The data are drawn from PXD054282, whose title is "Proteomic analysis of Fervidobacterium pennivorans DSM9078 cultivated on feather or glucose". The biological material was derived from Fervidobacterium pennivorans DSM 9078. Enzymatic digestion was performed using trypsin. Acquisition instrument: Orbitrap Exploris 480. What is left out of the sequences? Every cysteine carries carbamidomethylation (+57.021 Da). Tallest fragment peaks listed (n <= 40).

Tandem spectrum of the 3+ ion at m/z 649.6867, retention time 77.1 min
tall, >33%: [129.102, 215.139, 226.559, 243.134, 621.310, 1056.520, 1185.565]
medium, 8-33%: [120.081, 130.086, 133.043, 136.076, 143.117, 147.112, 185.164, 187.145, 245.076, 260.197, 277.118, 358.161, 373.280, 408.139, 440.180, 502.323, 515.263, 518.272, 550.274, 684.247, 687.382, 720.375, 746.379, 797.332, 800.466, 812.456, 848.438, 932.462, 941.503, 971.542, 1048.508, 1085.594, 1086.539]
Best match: KYPGIQLVAEQVANFNR [good]
Modified residues: none
Calculated monoisotopic mass: 1946.0374 Da
Error: +0.4 ppm
Matched intensity: 18%
Cleavages seen: 7 of 16
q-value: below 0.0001
Organism: Fervidobacterium pennivorans
Order not fixed by the main ion series: K1-Q6, A9-E10, N14-R17
Fragment ions: y_4 (550.274), y_5 (621.310), y_6 (720.375), y_7 (848.438), y_9 (1048.508), b_6 (687.382), b_7 (800.466), imm F (120.081), imm Y (136.076)
Looks chimeric with: IEDEYFEIIK (2+, m/z 649.83): y_1 (147.112), b_2 (243.134), y_2 (260.197), b_3 (358.161), y_3 (373.280), y_4 (502.323), b_6 (797.332), y_6 (812.456), y_7 (941.503), y_8 (1056.520), y_9 (1185.565)